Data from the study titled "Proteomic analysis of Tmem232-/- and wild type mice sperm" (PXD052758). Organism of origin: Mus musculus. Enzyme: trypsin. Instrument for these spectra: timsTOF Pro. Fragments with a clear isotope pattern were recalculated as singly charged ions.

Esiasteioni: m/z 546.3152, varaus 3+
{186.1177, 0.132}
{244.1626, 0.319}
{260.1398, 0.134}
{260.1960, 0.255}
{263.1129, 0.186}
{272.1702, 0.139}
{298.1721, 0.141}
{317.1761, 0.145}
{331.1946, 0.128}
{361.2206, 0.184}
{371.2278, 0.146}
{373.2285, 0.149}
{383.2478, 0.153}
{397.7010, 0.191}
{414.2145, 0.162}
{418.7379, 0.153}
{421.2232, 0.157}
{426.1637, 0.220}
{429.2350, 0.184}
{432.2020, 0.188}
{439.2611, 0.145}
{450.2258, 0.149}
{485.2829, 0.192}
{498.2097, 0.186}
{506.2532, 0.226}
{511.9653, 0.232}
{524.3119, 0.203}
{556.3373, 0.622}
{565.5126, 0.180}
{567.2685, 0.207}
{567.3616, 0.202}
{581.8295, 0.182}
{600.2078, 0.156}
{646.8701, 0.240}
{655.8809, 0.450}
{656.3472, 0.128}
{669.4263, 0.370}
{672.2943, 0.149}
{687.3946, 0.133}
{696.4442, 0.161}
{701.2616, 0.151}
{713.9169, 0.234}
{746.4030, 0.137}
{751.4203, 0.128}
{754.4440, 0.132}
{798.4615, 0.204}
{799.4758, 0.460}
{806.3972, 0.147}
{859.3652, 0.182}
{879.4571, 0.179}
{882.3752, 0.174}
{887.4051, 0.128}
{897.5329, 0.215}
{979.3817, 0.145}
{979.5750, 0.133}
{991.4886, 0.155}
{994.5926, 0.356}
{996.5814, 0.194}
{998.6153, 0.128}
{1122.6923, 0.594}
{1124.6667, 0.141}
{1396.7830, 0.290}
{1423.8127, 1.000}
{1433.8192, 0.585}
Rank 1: NVLGMKPVEIKPSPK
Chance of being right: 90%
Chemical formula: C74H129N19O20S | Mass error: -8.8 ppm | Intensity explained: 34% | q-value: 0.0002 | Protein: SPATA31 subfamily H member 1 (Spata31h1, A0A1W2P6U8) | Organism: Mus musculus | Precursor neutral mass: 1635.924 Da | Stretches of unproven order: N1-V2, G4-M5, K11-P12, P14-K15
Fragment matches:
244.1626  y2
331.1946  y3
556.3373  y5
669.4263  y6
798.4615  y7
897.5329  y8
994.5926  y9
1122.6923  y10
655.8809  y12^2
1423.8127  y13
646.8701  y12-H2O^2
371.2278  int. EIK
414.2145  int. GMKP